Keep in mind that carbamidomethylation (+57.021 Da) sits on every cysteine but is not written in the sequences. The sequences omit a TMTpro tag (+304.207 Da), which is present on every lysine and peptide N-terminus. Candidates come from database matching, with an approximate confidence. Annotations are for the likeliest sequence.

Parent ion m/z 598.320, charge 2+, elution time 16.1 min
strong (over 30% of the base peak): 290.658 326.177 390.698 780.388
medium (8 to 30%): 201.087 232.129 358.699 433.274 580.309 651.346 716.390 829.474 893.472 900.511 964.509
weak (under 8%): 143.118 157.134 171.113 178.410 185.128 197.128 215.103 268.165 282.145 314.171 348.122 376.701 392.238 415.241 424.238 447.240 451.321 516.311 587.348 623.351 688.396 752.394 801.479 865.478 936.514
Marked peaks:
  143.12 int AV-CO
  157.13 int IA-CO
  171.11 int AV
  185.13 int IA
  201.09 int AE
  215.10 y2-NH3
  232.13 y2
  314.17 int AEI
  348.12 int M(ox)AE
  433.27 b1
  516.31 b2-CH4SO
  580.31 b2
  587.35 b3-CH4SO
  623.35 a3
  651.35 b3
  716.39 b4-CH4SO
  752.39 a4
  780.39 b4
  829.47 b5-CH4SO
  865.48 a5
  893.47 b5
  900.51 b6-CH4SO
  936.51 a6
  964.51 b6
Top hit: QM(ox)AEIAVN
Chance of being right: 99%
Close rivals: none found
Modified residues: oxidation on M2 | Elemental formula: C44[13C]7H87N11[15N]2O17S | Matched intensity: 67% | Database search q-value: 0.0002 | Protein match: T-complex protein 1 subunit epsilon (CCT5, P48643) | Protein positions: 184-191 | Neutral mass: 1194.625 Da

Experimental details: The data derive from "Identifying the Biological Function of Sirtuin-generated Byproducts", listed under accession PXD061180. In terms of species, the sample is from Homo sapiens. Sample details: strain: HCT116; material: cell lysate; extract: soluble fraction after 48-58 °C heat gradient; multiplexed treatments: water control, O-acetyl-ADP-ribose, ADP-ribose, nicotinamide, NAD, AMP (1 mM each). Proteolytic enzyme: trypsin. Tandem mass spectra were obtained on Orbitrap Fusion Lumos by means of HCD fragmentation.